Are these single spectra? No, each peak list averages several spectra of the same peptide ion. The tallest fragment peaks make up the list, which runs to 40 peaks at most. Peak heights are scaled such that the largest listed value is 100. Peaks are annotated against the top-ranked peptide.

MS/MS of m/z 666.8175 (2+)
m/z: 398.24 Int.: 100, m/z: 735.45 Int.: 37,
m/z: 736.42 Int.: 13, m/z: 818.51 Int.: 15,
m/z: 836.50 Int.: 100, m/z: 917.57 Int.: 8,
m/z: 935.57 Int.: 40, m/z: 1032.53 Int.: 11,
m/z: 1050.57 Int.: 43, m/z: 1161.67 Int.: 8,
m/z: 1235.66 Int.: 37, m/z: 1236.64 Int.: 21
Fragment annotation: {"735.45": "y7", "836.50": "y8", "935.57": "y9", "1050.57": "y10", "1235.66": "y12", "398.24": "b4", "818.51": "y8-H2O", "917.57": "y9-H2O", "1032.53": "y10-H2O", "1161.67": "y11-NH3", "736.42": "y7 M+1", "1236.64": "y12 M+1"}
First choice: PGQDVTVTTDN[Deamidated]GK (confidence 90%)
Theoretical neutral mass: 1331.6205 Da; Residues the ladder does not order: G2-Q3, V7-K13

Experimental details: Material from Zea mays was analysed. Fragment ions were generated by HCD. Fragment masses are of low resolution, good to about 0.5 m/z.